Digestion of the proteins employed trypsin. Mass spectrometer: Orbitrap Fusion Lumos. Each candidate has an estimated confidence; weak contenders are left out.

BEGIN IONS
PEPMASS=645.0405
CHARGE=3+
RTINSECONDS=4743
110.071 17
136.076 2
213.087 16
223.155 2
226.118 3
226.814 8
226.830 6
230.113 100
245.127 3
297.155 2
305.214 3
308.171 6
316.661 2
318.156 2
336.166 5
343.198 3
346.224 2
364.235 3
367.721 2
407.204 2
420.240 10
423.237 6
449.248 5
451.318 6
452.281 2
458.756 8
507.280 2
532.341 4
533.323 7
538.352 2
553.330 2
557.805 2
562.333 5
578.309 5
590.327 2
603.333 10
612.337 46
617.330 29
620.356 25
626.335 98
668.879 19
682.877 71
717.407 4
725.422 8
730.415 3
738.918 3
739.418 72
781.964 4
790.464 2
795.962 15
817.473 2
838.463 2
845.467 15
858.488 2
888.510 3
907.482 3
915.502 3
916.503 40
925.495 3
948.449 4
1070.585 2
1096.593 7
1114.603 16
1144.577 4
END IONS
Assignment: [TMTpro]-DISPQAPTHILIIPN
Certainty: confident
PTMs: a TMTpro tag on the N-terminus; Molecular formula: C82[13C]7H146N20[15N]2O25; Calculated monoisotopic mass: 1932.1005 Da; Precursor neutral mass: 1932.100 Da; Specificity: one end was not made by the enzyme; Residues the ladder does not order: P7-T8, P14-N15
Fragment annotation: imm(H) (110.07) | y2-NH3 (213.09) | int PQ (226.12) | y2 (230.11) | int PQA (297.16) | intact tag (305.21) | int PTH-H2O (318.16) | int PTH (336.17) | y3 (343.20) | int HIL (364.24) | int APTH (407.20) | b1 (420.24) | int PTHI (449.25) | b2 (533.32) | int PTHIL (562.33) | b9-H2O^2+ (617.33) | b3 (620.36) | b9^2+ (626.34) | b10^2+ (682.88) | b4 (717.41) | b11-H2O^2+ (730.42) | b11^2+ (739.42) | b12^2+ (795.96) | a5 (817.47) | b5 (845.47) | a6 (888.51) | b6 (916.50) | b8-H2O (1096.59) | b8 (1114.60)